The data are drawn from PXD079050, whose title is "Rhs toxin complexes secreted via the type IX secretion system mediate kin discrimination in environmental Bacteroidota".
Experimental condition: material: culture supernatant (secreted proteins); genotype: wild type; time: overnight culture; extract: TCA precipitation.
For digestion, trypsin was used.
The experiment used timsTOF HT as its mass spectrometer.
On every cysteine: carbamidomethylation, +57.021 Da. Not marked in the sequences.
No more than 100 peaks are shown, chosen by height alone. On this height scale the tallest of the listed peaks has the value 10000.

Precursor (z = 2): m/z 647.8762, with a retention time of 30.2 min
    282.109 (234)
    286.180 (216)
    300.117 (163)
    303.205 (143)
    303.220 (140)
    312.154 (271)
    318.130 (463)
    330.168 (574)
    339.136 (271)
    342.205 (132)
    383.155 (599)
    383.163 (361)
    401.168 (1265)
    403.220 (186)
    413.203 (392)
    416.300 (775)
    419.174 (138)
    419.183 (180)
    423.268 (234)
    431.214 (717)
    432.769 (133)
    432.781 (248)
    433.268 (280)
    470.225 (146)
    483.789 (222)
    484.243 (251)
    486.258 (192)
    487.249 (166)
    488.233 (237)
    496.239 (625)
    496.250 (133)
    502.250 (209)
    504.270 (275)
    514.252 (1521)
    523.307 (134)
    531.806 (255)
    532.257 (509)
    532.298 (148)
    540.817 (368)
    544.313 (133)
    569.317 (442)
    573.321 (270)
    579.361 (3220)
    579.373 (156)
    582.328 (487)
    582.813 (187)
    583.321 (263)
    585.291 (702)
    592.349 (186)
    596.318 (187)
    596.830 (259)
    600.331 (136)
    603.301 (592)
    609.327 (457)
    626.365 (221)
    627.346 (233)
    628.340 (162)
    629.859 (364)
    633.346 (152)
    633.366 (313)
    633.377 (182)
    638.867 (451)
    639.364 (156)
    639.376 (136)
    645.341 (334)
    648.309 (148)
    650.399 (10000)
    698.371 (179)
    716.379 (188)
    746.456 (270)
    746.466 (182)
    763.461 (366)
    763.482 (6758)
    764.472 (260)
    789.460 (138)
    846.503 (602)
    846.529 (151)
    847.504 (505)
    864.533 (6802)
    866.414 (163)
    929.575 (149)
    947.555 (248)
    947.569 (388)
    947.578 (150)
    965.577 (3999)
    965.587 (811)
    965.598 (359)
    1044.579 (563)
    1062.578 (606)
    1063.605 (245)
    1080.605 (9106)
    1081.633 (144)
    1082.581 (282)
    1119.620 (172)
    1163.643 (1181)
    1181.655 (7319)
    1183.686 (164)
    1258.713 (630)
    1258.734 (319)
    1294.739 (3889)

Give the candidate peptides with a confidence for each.
ITDTTIAYLKR
Match probability: 99%
Alternatives: none in contention

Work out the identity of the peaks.
ion	m/z
internal TDT-H2O	300.117
b3-H2O	312.154
internal TDT	318.130
b3	330.168
a4	403.220
b4-H2O	413.203
y3	416.300
b4	431.214
y7++	432.769
a5	504.270
b5-H2O	514.252
y9-H2O++	531.806
b5	532.257
y9-NH3++	532.298
y4	579.361
y10-H2O++	582.328
y10-NH3++	582.813
y5-NH3	633.377
precursor-H2O++	638.867
precursor-H2O++ iso1	639.364
b6	645.341
y5	650.399
b7-H2O	698.371
b7	716.379
y6-NH3	746.456
y6	763.482
y7-H2O	846.529
y7	864.533
y8-H2O	947.569
y8	965.577
y9	1080.605
y10-H2O	1163.643
y10	1181.655
precursor	1294.739

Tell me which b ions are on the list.
b3, b4, b5, b6 and b7.